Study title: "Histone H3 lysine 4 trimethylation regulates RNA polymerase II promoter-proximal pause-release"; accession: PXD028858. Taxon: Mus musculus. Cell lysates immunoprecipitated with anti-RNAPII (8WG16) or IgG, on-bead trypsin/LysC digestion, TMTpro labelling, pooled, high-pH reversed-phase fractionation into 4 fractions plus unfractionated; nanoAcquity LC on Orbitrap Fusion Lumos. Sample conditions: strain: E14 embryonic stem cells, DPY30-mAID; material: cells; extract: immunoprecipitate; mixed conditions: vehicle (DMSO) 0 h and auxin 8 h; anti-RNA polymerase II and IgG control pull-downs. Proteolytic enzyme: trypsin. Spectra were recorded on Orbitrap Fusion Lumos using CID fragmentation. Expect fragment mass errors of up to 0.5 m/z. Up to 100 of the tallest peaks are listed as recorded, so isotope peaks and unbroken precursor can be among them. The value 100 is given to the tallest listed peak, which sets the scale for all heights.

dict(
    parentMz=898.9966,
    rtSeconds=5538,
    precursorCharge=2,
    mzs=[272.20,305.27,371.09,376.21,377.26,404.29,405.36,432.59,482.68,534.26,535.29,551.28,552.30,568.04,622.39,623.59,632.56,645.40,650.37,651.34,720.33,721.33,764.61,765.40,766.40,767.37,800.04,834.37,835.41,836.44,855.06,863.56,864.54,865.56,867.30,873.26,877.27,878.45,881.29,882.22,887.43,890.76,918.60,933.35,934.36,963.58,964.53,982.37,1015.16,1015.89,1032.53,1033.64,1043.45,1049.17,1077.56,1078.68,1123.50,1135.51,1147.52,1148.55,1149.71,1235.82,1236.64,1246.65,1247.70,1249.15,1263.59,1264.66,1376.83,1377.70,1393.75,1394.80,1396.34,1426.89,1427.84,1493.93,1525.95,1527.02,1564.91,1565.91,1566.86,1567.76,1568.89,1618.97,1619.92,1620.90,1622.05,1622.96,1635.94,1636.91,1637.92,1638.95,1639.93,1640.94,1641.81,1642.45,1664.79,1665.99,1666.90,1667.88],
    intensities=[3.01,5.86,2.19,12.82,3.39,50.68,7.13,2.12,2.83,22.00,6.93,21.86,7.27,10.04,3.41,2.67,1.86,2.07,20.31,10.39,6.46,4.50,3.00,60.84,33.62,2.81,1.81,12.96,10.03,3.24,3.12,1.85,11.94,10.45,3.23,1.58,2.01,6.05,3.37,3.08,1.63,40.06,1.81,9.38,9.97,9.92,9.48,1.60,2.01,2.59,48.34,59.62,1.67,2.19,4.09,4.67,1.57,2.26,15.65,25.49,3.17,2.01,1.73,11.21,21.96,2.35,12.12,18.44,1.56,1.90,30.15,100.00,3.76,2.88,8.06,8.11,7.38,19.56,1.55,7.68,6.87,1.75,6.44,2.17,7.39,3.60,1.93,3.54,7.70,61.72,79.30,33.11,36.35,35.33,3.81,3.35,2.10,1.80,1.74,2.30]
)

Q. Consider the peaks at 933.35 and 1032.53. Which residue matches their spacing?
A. The spacing of 99.18 matches valine (V), whose residue mass is 99.07.

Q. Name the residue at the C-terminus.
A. R = arginine.

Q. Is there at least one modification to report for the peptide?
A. Yes, a TMTpro tag on the N-terminus.

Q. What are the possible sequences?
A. [TMTpro]-VFVDVVNGEYVPR - firm

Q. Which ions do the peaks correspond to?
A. [(272.20, "y2"), (371.09, "y3"), (376.21, "a1"), (404.29, "b1"), (405.36, "b1 isotope"), (534.26, "y4"), (535.29, "y4 isotope"), (551.28, "b2"), (552.30, "b2 isotope"), (622.39, "a3"), (650.37, "b3"), (651.34, "b3 isotope"), (720.33, "y6"), (765.40, "b4"), (766.40, "b4 isotope"), (834.37, "y7"), (864.54, "b5"), (890.76, "parent-NH3++"), (933.35, "y8"), (963.58, "b6"), (1032.53, "y9"), (1077.56, "b7"), (1147.52, "y10"), (1246.65, "y11 or b9-NH3"), (1263.59, "b9"), (1393.75, "y12"), (1622.96, "b12")]

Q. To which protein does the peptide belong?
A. Unconventional prefoldin RPB5 interactor (Uri1, Q3TLD5), residues 391 to 403.

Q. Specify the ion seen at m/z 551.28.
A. m/z 551.28: b2, the first 2 residues (VF), charge 1+.